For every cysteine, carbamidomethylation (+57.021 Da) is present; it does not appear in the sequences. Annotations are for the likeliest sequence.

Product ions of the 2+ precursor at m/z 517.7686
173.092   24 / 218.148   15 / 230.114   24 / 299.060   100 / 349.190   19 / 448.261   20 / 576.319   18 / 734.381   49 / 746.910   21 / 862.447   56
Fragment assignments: [(218.148, "y2 +AK"), (349.190, "y3 +M"), (448.261, "y4 +V"), (576.319, "y5 +Q"), (734.381, "y7 +SA"), (862.447, "y9 +GA"), (173.092, "b2 +TA"), (230.114, "b3 +G")]
Putative IDs:
1. TAGASAQVMAK, probability 99%
Chemical formula: C42H75N13O15S; Matched intensity: 65%; Backbone bonds with an ion: 7 of 10; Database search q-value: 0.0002; Order not shown by the fragments: T1-A2, S5-A6, A10-K11

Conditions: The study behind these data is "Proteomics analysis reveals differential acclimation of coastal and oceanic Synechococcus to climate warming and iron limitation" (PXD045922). Cells filtered onto 0.2 µm filters, proteins extracted in HEPES buffer and digested with trypsin on magnetic beads; nano reverse-phase C18 LC with 220 min gradient on Q Exactive, data-dependent top-15 MS/MS; spectral counting. The enzyme used for digestion was trypsin. Instrument for these spectra: Q Exactive.